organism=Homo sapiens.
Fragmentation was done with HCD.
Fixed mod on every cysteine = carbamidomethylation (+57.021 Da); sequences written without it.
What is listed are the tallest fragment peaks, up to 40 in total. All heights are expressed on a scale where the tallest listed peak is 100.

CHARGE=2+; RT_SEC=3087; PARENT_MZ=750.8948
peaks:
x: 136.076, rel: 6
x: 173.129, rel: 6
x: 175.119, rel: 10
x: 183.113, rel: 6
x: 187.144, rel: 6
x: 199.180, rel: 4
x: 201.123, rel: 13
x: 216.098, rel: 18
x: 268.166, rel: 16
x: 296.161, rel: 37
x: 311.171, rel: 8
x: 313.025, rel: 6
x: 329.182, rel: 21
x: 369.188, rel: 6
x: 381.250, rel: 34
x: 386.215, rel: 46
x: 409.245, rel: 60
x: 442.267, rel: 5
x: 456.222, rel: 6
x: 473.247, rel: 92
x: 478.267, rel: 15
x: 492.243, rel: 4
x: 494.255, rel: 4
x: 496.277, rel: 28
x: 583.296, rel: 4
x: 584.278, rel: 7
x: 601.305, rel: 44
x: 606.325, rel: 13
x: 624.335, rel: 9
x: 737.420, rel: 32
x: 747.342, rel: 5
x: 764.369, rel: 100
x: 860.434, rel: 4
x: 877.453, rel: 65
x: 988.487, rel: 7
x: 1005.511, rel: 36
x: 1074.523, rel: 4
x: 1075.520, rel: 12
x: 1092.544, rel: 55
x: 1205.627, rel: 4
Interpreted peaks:
175.119	y1
386.215	y3
473.247	y4
601.305	y5
764.369	y6
877.453	y7
1005.511	y8
1092.544	y9
1205.627	y10
296.161	b3
409.245	b4
496.277	b5
624.335	b6
737.420	b7
369.188	y3-NH3
456.222	y4-NH3
583.296	y5-H2O
584.278	y5-NH3
747.342	y6-NH3
860.434	y7-NH3
988.487	y8-NH3
494.255	y8-H2O^2
1075.520	y9-NH3
478.267	b5-H2O
606.325	b6-H2O
268.166	a3
381.250	a4
173.129	internal LS-CO
183.113	internal LS-H2O
201.123	internal LS
216.098	internal SQ
311.171	internal LSQ-H2O
329.182	internal LSQ
442.267	internal LLSQ
492.243	internal SQLY
136.076	imm(Y)
Peptide matches:
#1 (-17.03)-QALLSQLYQSPNR, probability 50%
#2 (-17.03)-QAILSQLYQSPNR, probability 50%
I/L variants: identical fragment masses.